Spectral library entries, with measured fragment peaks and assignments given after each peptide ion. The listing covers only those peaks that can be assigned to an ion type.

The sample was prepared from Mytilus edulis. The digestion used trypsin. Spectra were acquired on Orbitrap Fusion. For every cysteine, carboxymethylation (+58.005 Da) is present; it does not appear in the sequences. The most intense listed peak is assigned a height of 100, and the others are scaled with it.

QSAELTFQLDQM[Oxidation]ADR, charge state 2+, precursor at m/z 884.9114
159.08 4 int. SA
175.12 29 y1
188.10 9 a2
198.09 18 b2-18
199.07 9 b2-17
201.09 41 int. AE
215.14 10 int. LT
216.10 28 b2
243.13 6 int. EL
269.13 25 b3-18
270.11 13 b3-17
276.14 7 int. FQ
287.14 20 b3
288.12 18 int. SAE
290.15 6 y2
314.17 7 int. AEL
361.18 14 y3
388.18 5 a4
398.17 37 b4-18
399.15 57 b4-17
416.18 30 b4
444.22 8 y4-64
485.24 6 int. QLDQ
501.27 10 a5
508.22 13 y4
511.25 14 b5-18
512.24 16 b5-17
529.26 11 b5
572.28 25 y5-64
612.30 12 b6-18
613.29 29 b6-17
619.25 7 y5-17
630.31 6 b6
636.28 40 y5
687.31 26 y6-64
751.31 50 y6
759.38 8 b7-18
800.39 29 y7-64
864.39 56 y7
875.91 27 precursor-18(2+)
876.41 36 precursor-18(2+) isotope
928.45 49 y8-64
974.43 7 y8-18
975.43 12 y8-17
992.45 66 y8
1075.52 59 y9-64
1139.52 77 y9
1176.57 76 y10-64
1223.55 9 y10-17
1240.57 100 y10
1289.65 25 y11-64
1353.65 29 y11
1418.70 14 y12-64
1482.70 13 y12
1553.73 9 y13
Match probability: 99%